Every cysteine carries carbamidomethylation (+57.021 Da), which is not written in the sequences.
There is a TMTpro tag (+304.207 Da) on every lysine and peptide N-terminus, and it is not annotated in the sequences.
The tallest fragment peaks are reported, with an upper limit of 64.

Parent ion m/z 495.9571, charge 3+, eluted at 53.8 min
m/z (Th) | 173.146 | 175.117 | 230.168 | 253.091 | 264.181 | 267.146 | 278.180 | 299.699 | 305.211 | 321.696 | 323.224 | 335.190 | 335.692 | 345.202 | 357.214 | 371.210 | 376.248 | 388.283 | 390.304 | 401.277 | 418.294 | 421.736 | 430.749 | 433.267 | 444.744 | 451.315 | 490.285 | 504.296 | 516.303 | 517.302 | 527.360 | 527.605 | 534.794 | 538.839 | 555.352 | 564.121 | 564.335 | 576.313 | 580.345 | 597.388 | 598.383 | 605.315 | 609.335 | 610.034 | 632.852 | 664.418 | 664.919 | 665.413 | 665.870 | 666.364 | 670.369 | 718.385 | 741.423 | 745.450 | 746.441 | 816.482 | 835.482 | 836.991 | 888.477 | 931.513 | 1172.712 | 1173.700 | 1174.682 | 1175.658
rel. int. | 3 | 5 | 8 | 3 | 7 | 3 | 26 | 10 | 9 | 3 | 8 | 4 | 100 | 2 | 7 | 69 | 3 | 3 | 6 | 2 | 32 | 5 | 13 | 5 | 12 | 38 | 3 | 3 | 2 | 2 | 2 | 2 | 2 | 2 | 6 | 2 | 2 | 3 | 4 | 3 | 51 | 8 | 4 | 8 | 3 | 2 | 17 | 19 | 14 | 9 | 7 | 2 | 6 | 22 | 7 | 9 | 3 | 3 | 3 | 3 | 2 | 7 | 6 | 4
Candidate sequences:
* LHDAFFK (confidence 99%)
PTMs: only the fixed ones | Theoretical neutral mass: 1484.8637 Da | Bonds covered: 6 of 6 | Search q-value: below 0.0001
Ions assigned: 451.315 = y1; 598.383 = y2; 299.699 = y2^2+; 745.450 = y3; 816.482 = y4; 931.513 = y5; 534.794 = y6^2+; 418.294 = b1; 555.352 = b2; 278.180 = b2^2+; 670.369 = b3; 335.692 = b3^2+; 741.423 = b4; 371.210 = b4^2+; 888.477 = b5; 444.744 = b5^2+; 390.304 = a1; 527.360 = a2; 490.285 = p-17^3+; 253.091 = internal HD; 305.211 = whole tag

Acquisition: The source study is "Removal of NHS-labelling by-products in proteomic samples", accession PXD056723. Species listed for the study: Homo sapiens and Bos taurus. Experimental condition: strain: Expi293; material: cell line tryptic peptides; treatment: Tris quench. Enzyme: trypsin. Instrument = Orbitrap Ascend; fragmentation = HCD.